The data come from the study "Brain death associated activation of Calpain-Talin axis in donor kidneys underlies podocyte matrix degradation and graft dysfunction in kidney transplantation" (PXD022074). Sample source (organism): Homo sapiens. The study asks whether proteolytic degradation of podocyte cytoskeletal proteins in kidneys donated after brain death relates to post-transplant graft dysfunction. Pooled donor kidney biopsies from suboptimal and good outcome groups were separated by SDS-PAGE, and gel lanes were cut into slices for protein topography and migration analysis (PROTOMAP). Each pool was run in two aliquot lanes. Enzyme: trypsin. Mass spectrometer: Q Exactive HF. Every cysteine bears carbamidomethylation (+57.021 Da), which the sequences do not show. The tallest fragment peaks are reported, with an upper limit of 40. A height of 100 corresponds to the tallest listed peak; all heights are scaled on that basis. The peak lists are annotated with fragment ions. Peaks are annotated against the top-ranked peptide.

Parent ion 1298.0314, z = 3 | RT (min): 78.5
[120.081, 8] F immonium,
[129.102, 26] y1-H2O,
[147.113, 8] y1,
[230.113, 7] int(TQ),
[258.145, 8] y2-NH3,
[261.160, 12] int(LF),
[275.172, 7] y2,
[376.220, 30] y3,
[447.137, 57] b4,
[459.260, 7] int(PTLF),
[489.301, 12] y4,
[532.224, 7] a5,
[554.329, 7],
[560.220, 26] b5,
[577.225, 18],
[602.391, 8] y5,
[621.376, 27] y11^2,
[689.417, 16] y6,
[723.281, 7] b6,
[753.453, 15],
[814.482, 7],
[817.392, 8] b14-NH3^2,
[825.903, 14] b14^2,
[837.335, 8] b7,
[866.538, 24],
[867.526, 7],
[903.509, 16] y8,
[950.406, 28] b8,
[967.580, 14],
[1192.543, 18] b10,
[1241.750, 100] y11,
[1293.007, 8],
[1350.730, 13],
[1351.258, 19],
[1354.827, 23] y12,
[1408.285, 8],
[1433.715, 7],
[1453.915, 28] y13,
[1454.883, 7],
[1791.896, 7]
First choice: DSEDIYNLKNPTLFIFAENDVVIPLKDVSLLTQK
Estimated confidence: 0.99
Modified residues: none
Monoisotopic mass: 3891.0557 Da
Mass error: +4.3 ppm
Matched intensity: 76%
Cleavages seen: 17 of 33
Taxon: Homo sapiens
Neutral mass: 3891.072 Da